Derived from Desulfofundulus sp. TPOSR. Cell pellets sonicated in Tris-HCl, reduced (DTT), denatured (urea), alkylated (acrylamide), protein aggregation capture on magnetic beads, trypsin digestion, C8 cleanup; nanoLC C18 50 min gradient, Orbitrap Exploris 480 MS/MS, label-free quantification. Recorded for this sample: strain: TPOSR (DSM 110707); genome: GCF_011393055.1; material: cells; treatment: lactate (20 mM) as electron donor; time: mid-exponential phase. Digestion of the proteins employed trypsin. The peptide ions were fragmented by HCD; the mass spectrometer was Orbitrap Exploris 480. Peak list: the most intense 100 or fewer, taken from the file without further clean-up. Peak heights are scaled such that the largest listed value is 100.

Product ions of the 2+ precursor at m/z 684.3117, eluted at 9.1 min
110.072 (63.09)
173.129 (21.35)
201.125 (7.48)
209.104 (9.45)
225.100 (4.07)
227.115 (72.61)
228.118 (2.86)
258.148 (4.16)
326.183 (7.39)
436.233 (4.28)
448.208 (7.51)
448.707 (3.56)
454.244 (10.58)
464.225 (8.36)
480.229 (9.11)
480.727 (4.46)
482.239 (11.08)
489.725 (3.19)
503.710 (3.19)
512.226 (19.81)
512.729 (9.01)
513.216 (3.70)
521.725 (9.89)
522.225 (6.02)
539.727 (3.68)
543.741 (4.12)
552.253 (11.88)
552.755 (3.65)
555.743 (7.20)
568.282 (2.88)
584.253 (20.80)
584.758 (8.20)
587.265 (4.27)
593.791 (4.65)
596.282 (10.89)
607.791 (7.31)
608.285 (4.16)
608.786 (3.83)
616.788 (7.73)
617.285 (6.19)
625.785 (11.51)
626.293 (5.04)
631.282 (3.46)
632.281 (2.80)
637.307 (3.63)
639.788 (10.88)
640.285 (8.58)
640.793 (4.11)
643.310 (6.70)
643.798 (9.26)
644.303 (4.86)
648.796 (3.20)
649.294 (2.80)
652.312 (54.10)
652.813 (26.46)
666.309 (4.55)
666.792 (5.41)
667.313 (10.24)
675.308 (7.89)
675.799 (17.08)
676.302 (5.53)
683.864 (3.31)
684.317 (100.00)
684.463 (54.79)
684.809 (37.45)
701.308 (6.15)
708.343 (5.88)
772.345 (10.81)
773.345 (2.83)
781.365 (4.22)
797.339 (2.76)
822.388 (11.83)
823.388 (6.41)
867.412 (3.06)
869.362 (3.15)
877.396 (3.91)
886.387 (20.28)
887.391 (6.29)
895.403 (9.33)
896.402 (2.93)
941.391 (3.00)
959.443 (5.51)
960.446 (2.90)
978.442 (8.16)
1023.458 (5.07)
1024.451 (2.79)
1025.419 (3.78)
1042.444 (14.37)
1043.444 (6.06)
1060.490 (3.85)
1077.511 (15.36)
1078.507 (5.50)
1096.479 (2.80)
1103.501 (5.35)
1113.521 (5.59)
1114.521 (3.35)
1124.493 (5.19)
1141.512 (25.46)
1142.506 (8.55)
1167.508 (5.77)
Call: SLGSHNANNM(+15.99)VHA (99%)
Formula: C54H86N20O20S
Precursor mass error: +3.0 ppm
Intensity explained: 78%
Source protein: Small ribosomal subunit protein uS5 (rpsE, A0A1M6G9G6)
Position in protein: 127-139
Observed mass: 1366.609 Da
Cleavage: one end was not made by the enzyme
Order taken from the database: S1-L2
Ions assigned:
mz,ion
227.115,y2
326.183,y3
587.265,y5
701.308,y6
772.345,y7
886.387,y8
1023.458,y9
512.226,y9^2
555.743,y10^2
1167.508,y11
584.253,y11^2
201.125,b2
258.148,b3
482.239,b5
596.282,b6
667.313,b7
781.365,b8
895.403,b9
448.208,b9^2
1042.444,b10
521.725,b10^2
1141.512,b11
639.788,b12^2
209.104,y2-18
637.307,y6-64
708.343,y7-64
822.388,y8-64
869.362,y8-17
480.229,y9-64^2
503.710,y9-17^2
1103.501,y11-64
552.253,y11-64^2
464.225,b5-18
877.396,b9-18
978.442,b10-64
1025.419,b10-17
513.216,b10-17^2
1077.511,b11-64
1124.493,b11-17
631.282,b12-17^2
173.129,a2
454.244,a5
867.412,a9
1113.521,a11
652.312,parent-64^2
675.308,parent-18^2
675.799,parent-17^2
684.317,parent^2
225.100,internal-SH
110.072,Imm-H
228.118,y2+i
448.707,b9^2+i
480.727,y9-64^2+i
512.729,y9^2+i
522.225,b10^2+i
552.755,y11-64^2+i
584.758,y11^2+i
640.285,b12^2+i
652.813,parent-64^2+i
676.302,parent-17^2+i
773.345,y7+i
823.388,y8-64+i
887.391,y8+i
896.402,b9+i
1043.444,b10+i
1078.507,b11-64+i
1114.521,a11+i
1142.506,b11+i